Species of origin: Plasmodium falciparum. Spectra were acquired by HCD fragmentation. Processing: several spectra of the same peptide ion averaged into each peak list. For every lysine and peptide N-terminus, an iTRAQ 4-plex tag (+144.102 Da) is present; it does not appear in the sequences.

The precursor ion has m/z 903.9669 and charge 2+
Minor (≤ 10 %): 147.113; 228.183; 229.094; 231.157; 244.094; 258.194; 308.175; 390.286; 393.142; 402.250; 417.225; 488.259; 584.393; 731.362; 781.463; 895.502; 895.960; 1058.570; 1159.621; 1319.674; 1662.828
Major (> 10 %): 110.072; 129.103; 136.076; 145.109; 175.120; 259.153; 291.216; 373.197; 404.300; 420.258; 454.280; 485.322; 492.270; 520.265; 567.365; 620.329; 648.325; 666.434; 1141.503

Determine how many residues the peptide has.
It contains 12 residues.

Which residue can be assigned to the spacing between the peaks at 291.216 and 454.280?
The spacing comes out at 163.064. That corresponds to tyrosine (Y), residue mass 163.063.

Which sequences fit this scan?
1. NNFQTYNDVLYK	99%

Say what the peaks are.
imm(Y) = 136.08, whole tag = 145.11, a1 = 231.16, b1 = 259.15, y1 = 291.22, b2 = 373.20, int(YND) = 393.14, y2 = 454.28, a3 = 492.27, b3 = 520.27, y3 = 567.37, a4 = 620.33, b4 = 648.33, y4 = 666.43, b5-H2O = 731.36, y5 = 781.46, y6 = 895.50, y7 = 1058.57, b8 = 1141.50, y8 = 1159.62

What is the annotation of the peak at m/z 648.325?
What appears at m/z 648.325 is b4, namely the first 4 residues (NNFQ), charge 1+.

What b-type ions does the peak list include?
b1, b2, b3, b4 and b8.

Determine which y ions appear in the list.
y1, y2, y3, y4, y5, y6, y7 and y8.